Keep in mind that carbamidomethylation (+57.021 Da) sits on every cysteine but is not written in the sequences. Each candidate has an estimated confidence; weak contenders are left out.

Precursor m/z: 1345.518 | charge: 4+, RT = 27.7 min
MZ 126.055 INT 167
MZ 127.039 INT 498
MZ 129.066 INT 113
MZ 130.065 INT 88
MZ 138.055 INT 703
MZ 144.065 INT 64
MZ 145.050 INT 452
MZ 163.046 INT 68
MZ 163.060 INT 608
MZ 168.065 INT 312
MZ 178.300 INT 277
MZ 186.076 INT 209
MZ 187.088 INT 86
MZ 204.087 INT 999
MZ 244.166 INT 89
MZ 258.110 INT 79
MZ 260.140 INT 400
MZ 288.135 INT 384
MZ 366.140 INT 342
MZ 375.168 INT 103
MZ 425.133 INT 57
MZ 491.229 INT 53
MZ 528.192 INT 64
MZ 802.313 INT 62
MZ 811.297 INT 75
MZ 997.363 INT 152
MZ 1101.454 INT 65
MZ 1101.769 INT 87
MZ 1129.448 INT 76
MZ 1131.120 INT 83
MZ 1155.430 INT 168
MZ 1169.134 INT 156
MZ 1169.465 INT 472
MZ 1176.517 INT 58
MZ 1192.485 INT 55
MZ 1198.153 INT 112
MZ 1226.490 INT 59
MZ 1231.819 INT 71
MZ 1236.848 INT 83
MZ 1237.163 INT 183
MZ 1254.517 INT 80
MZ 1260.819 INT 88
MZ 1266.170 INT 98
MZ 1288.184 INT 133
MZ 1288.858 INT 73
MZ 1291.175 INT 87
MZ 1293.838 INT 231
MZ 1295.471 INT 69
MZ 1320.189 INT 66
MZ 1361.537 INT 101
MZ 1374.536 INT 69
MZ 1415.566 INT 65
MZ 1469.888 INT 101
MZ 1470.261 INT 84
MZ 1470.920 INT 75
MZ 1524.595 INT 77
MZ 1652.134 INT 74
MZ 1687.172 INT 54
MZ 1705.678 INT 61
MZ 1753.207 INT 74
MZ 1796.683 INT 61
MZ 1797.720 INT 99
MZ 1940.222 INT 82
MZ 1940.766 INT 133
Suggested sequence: TWSPPFESEDSQKHN[+1702.5813]QSEYEDSAGECCSCPK
How sure: strong
Mods: an N-glycan of composition HexNAc2Hex8 on N15
Theoretical neutral mass: 5378.0274 Da
Backbone bonds with an ion: 8 of 30
Residues the ladder does not order: P4-D21, S22-A23, G24-E25, S28-C29, P30-K31
Ions assigned: y2 = 244.17; y4 = 491.23; y6 = 811.30; y8 = 997.36; y10 = 1155.43; y28(3+) = 1101.45; y30(3+) = 1192.49; b2 = 288.14; b3 = 375.17; b12-NH3 = 1374.54; a2 = 260.14; HexNAc fragment = 138.06; HexNAc fragment = 144.07; HexNAc-2H2O = 168.07; HexNAc-H2O = 186.08; HexNAc = 204.09; HexHexNAc = 366.14; Hex2HexNAc = 528.19; Y1(3+) = 1293.84; Y2(3+) = 1361.54; Y3(3+) = 1415.57; int AG = 129.07; int AGE = 258.11

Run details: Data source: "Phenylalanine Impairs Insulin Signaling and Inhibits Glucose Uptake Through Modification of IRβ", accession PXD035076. Sample from Homo sapiens. The sample: strain: HepG2; material: cells; genotype: ectopic expression of FLAG-tagged insulin receptor; extract: anti-FLAG immunoprecipitation of insulin receptor, on-bead trypsin digest. The digest was prepared with trypsin. Recorded with HCD fragmentation (instrument: Orbitrap Fusion Lumos).